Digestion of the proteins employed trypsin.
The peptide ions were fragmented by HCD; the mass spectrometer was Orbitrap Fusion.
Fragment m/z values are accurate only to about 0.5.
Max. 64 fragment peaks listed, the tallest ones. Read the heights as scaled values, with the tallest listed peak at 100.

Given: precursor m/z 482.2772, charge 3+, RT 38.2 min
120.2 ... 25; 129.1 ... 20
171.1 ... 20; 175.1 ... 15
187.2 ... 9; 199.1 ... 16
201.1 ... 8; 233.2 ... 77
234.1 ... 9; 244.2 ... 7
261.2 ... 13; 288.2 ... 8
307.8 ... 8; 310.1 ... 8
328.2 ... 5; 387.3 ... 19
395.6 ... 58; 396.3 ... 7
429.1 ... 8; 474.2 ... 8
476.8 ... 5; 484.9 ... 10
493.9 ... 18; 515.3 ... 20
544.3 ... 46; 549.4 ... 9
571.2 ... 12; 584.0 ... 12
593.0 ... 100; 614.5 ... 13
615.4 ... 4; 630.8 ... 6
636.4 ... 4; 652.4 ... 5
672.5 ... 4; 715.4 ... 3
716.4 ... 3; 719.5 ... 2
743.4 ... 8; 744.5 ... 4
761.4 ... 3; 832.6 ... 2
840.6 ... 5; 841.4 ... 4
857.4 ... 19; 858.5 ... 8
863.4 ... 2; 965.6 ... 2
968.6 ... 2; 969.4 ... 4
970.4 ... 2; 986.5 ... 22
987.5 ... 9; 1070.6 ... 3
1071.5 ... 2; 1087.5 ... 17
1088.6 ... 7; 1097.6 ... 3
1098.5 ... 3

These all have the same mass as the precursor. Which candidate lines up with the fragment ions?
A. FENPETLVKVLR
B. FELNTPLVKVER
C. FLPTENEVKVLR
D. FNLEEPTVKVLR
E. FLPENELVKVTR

C

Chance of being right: 0.99
What each peak is: y1 175.1, a2 233.2, b2 261.2, y2 288.2, y5++ 307.8, y3 387.3, y10+++ 395.6, y7++ 429.1, y8-H2O++ 484.9, y8++ 493.9, y4 515.3, y9++ 544.3, y10-H2O++ 584.0, y10++ 593.0, y5 614.5, y5 M+1 615.4, y6 743.4, y6 M+1 744.5, y7 857.4, y7 M+1 858.5, y8-H2O 968.6, y8 986.5, y8 M+1 987.5, y9-NH3 1070.6, y9-NH3 M+1 1071.5, y9 1087.5, y9 M+1 1088.6